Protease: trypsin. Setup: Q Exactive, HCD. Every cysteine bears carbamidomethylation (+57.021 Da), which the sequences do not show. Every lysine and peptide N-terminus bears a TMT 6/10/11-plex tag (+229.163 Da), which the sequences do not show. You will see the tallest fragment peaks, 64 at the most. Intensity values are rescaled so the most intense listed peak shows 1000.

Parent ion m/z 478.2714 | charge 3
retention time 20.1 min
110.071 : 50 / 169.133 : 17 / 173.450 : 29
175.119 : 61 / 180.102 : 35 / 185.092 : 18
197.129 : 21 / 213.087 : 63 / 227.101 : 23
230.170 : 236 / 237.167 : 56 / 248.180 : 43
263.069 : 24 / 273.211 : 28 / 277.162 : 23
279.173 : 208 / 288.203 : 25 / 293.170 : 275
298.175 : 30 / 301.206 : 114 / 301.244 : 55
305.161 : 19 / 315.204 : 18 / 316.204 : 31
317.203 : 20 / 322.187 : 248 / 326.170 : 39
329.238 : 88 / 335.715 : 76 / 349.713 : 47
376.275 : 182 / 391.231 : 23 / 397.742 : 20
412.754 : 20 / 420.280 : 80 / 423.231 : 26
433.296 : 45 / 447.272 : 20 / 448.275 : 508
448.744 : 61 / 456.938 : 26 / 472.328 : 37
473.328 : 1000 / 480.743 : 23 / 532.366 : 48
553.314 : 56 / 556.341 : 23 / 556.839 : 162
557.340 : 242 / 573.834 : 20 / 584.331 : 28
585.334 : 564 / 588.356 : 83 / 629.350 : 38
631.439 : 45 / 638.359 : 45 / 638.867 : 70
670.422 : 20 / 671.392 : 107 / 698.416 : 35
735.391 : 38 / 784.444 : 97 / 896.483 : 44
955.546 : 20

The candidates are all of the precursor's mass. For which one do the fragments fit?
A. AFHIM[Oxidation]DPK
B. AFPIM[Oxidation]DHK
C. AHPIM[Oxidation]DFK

Candidate A. How many b and y ions match? 13 for A, 3 for B and 3 for C.

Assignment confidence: high, 99%
Labelled peaks:
110.071 → imm. H
185.092 → internal DP-CO
213.087 → internal DP
230.170 → cleaved tag
237.167 → y2++
263.069 → internal M[Oxidation]D
273.211 → a1
293.170 → b3++
301.206 → b1
349.713 → b4++
376.275 → y1
420.280 → a2
423.231 → b5++
448.275 → b2
456.938 → precursor-CH4SO+++
473.328 → y2
480.743 → b6++
557.340 → a3
585.334 → b3
588.356 → y3
670.422 → a4
671.392 → y4-CH4SO
698.416 → b4
735.391 → y4
896.483 → b6-CH4SO